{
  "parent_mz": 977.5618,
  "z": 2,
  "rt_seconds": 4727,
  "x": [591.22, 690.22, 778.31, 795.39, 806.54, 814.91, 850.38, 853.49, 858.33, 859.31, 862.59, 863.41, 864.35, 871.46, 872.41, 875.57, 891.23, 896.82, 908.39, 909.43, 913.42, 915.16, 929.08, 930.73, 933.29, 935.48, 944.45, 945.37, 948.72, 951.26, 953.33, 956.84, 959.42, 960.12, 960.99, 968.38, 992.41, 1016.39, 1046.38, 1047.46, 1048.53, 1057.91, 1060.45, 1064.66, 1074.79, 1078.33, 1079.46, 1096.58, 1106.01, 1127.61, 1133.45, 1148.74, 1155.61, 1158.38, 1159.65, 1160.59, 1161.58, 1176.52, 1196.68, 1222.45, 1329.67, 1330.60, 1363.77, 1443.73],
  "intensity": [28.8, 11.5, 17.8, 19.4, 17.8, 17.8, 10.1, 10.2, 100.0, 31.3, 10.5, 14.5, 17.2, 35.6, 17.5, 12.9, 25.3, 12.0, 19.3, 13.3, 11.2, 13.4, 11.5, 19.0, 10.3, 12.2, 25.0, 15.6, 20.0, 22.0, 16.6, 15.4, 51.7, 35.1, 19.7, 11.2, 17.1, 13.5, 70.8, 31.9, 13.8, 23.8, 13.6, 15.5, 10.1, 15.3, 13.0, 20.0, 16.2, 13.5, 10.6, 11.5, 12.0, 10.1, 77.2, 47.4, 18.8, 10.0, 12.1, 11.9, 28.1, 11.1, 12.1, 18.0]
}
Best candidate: LVIGQNGILSTPAVSCIIR
Probability correct: 99%
Other contenders: none close
Molecular formula: C86H152N24O25S | Calculated mass: 1953.1081 Da | Error: +0.5 ppm | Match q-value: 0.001 | Stretches of unproven order: L1-V2, G4-Q5, G7-I8, P12-A13, S15-R19
Peaks accounted for:
591.22 → y5
690.22 → y6
778.31 → b8-NH3
795.39 → b8
814.91 → y16++
858.33 → y8
859.31 → y8 isotope
871.46 → y17++
908.39 → b9
909.43 → b9 isotope
959.42 → y9
968.38 → precursor-H2O++
1046.38 → y10
1047.46 → y10 isotope
1096.58 → b11
1159.65 → y11
1160.59 → y11 isotope
1329.67 → y13
1330.60 → y13 isotope
1363.77 → b14
1443.73 → y14

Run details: Digestion: trypsin. Precursors were fragmented using CID. Fragment tolerance: 0.5 m/z.